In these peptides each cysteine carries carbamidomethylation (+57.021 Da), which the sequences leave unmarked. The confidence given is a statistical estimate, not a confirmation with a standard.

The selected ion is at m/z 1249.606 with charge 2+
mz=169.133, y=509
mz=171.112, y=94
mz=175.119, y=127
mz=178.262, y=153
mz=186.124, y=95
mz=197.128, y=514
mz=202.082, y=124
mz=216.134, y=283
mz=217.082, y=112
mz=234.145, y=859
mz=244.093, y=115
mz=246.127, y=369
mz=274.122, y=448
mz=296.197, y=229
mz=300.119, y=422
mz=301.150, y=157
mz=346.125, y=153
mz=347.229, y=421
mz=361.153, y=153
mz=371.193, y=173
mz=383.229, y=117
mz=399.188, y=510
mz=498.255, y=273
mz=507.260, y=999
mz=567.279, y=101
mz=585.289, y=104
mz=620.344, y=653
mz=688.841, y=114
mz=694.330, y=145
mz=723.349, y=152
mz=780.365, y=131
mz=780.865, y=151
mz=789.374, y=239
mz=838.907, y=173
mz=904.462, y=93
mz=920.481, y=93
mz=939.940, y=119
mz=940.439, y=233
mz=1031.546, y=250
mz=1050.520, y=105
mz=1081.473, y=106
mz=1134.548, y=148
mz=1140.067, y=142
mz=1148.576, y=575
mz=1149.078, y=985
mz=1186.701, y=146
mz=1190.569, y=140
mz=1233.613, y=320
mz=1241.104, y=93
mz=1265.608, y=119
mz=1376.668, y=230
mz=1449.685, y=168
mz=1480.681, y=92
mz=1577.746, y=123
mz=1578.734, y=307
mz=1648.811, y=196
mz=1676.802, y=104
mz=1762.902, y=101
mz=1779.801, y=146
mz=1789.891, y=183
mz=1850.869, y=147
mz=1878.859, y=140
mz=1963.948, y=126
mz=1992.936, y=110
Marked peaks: y2 234.145; y3 347.229; y4 507.260; y5 620.344; y8 920.481; y11 1265.608; y18(2+) 1050.520; y20(2+) 1148.576; b3 300.119; b4 399.188; b5 498.255; b6 585.289; b8 904.462; b10 1134.548; b11 1233.613; b13 1449.685; b14 1578.734; b16 1779.801; b17 1878.859; b17(2+) 939.940; y2-H2O 216.134; y14-NH3 1577.746; y14-NH3(2+) 789.374; y20-NH3(2+) 1140.067; b6-H2O 567.279; b14-H2O(2+) 780.865; a4 371.193; a17 1850.869; precursor-NH3(2+) 1241.104; internal-PV-CO 169.133; internal-PV 197.128; internal-SN 202.082; internal-SE 217.082; internal-LC-CO 246.127; internal-LC 274.122; internal-PVV 296.197; internal-SNV 301.150; internal-SEE 346.125; internal-CLS 361.153; internal-PVVS 383.229; b17(2+) isotope 940.439; y20(2+) isotope 1149.078
First choice: SDPVVSYRETVSEESNVLCLSK
Certainty: firm
Chemical formula: C105H172N28O40S; Theoretical neutral mass: 2497.2006 Da; Neutral mass: 2497.197 Da

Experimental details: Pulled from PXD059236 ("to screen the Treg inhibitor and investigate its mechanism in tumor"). Source species: Homo sapiens. Conditions of this sample: strain: HEK293T expressing RUNX1-Clu-Myc; genotype: overexpression of RUNX1-Clu-Myc; treatment: MG132 then Lanatoside C; dose: MG132 5 µM; time: MG132 1 h, then Lanatoside C 6 h. Peptides were generated by digestion with trypsin. The measurements used Orbitrap Fusion Lumos as the mass spectrometer and HCD for fragmentation.